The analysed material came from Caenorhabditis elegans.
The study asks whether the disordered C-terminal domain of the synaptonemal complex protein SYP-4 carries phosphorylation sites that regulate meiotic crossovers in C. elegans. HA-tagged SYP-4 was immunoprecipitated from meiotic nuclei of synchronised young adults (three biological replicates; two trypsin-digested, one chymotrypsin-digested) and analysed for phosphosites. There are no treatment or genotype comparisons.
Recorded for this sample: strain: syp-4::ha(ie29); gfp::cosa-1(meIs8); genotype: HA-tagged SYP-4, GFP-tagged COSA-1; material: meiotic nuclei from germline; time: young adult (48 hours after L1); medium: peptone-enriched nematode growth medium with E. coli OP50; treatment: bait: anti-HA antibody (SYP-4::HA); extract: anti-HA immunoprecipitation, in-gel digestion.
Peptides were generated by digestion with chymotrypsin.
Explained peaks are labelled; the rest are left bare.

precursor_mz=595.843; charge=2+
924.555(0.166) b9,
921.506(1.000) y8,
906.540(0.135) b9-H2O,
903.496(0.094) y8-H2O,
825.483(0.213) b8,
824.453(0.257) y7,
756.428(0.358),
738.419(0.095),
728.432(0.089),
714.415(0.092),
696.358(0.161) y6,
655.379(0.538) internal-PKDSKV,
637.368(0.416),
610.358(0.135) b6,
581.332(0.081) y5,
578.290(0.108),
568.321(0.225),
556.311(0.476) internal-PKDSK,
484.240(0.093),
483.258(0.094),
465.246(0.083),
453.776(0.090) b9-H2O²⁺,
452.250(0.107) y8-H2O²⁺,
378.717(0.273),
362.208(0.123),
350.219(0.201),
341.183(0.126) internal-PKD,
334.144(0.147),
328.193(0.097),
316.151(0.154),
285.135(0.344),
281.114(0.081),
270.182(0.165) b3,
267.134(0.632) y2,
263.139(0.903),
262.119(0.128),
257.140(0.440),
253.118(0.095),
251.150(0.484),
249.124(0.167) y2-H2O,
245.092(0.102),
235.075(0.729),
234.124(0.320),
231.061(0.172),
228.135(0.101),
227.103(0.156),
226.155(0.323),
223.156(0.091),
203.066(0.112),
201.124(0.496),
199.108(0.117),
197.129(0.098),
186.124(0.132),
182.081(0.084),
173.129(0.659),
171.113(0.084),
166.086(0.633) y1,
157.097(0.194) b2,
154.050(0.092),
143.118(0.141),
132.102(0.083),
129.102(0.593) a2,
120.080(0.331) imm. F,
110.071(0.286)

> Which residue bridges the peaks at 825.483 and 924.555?
Gap: 99.072 | Match: valine (V) | Residue mass: 99.068

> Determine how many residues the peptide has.
11 residues in total.

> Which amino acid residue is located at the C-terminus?
Phenylalanine, symbol F.

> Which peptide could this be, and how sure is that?
- VGLPKDSKVTF	0.99

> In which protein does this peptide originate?
Alcohol dehydrogenase 1 (adh-1, Q17334), residues 270 to 280.

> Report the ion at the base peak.
m/z 921.506, ion y8, the last 8 residues (PKDSKVTF), charge 1+.

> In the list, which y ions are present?
y1, y2, y5, y6, y7 and y8.

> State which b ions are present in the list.
b2, b3, b6, b8 and b9.